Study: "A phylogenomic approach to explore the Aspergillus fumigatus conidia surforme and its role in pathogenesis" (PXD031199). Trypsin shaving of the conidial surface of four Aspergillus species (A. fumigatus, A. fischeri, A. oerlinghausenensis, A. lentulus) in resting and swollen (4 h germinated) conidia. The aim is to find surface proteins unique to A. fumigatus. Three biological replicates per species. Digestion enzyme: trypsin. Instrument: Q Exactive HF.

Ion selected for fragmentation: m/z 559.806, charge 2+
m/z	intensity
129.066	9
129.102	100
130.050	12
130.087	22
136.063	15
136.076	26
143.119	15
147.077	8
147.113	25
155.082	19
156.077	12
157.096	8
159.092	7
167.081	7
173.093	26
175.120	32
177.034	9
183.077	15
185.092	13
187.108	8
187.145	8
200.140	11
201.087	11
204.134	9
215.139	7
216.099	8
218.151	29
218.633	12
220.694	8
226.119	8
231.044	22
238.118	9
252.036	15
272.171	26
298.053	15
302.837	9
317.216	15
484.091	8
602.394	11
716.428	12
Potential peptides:
- EATTNATIVAK - 99%
PTMs: none
Chemical formula: C47H83N13O18
Theoretical neutral mass: 1117.5979 Da
Intensity explained: 43%
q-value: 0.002
Measured neutral mass: 1117.597 Da
Annotation: 129.102 (y1-H2O+), 130.087 (y1-NH3+), 147.113 (y1+), 173.093 (a2+), 183.077 (b2-H2O+), 200.140 (y2-H2O+), 201.087 (b2+), 218.151 (y2+), 317.216 (y3+), 602.394 (y6+), 716.428 (y7+)